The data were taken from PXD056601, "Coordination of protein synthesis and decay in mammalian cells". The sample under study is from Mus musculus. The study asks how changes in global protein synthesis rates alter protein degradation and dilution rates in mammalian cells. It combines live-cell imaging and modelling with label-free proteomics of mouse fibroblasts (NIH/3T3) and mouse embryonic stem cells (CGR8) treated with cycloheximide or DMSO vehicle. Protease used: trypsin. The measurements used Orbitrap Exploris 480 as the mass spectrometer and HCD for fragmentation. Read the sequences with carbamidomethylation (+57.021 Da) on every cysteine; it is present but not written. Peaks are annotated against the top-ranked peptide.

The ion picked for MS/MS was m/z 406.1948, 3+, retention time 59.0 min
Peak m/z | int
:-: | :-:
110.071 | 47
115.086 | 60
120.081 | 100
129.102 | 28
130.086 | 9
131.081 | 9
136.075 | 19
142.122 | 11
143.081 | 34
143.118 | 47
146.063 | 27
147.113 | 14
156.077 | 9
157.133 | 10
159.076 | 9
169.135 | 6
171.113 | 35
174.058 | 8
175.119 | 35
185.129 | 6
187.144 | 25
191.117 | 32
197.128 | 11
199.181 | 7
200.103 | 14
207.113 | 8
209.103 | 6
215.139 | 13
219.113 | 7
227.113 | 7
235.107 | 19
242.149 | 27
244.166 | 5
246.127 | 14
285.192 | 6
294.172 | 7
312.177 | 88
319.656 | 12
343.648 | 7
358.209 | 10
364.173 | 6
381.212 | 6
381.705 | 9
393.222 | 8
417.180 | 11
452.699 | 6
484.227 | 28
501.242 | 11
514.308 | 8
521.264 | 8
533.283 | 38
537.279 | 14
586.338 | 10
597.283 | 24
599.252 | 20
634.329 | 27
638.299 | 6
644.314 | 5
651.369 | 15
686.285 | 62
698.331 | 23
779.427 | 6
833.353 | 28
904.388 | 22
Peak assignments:
mz,ion
175.119,y1
174.058,b1
484.227,b4
599.252,b5
686.285,b6
343.648,b6^2
146.063,a1
Sequences that fit: {"[+42.0106]-MPRGDSEQVR": "90%"}
PTMs: acetylation on the N-terminus
Molecular formula: C48H81N17O18S
Precursor mass error: -3.3 ppm
Observed mass: 1215.563 Da